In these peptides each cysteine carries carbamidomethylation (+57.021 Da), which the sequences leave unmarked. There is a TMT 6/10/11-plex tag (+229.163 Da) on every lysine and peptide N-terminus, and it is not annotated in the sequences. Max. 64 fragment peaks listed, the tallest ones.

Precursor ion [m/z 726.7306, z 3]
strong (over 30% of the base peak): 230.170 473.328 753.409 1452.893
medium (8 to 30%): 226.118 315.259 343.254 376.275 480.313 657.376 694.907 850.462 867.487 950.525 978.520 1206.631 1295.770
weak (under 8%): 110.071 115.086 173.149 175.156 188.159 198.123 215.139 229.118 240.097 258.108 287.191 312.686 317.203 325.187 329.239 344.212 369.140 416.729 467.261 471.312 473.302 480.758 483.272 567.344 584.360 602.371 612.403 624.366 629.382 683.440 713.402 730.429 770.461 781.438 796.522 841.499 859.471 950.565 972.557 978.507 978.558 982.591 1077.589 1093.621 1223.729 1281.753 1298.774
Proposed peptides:
- LHSGEPQVELEQEPK [0.99]
Elemental formula: C90[13C]8H158N22[15N]2O31; Explained intensity: 59%; Bonds covered: 14 of 14; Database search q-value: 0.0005; Protein match: Melanoma inhibitory activity protein 2 (Mia2, Q91ZV0); Protein's organism: Mus musculus; Precursor neutral mass: 2177.170 Da
Annotated peaks: y2 at 473.328; b5 at 753.409; tag ion at 230.170; b7 at 978.520; y1 at 376.275; b6 at 850.462; b1 at 343.254; internal PQ at 226.118; b9 at 1206.631; a1 at 315.259; b2 at 480.313; a7 at 950.525; b8 at 1077.589; y4 at 730.429; y3 at 602.371; y5 at 859.471; b4 at 624.366; b3 at 567.344; y3-H2O at 584.360; y6 at 972.557; internal EQ-H2O at 240.097; b4 2+ at 312.686; internal PQV at 325.187; b6-H2O 2+ at 416.729; immonium H at 110.071; b7-H2O 2+ at 480.758; internal PQ-CO at 198.123; internal EQ at 258.108; internal VE at 229.118

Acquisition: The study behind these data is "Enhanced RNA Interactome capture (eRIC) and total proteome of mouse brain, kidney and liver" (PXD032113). Sampled organism(s): Mus musculus. Recorded for this sample: strain: C57BL/6J; genotype: wild type. The sample was digested using trypsin. Instrument | Orbitrap Fusion Lumos.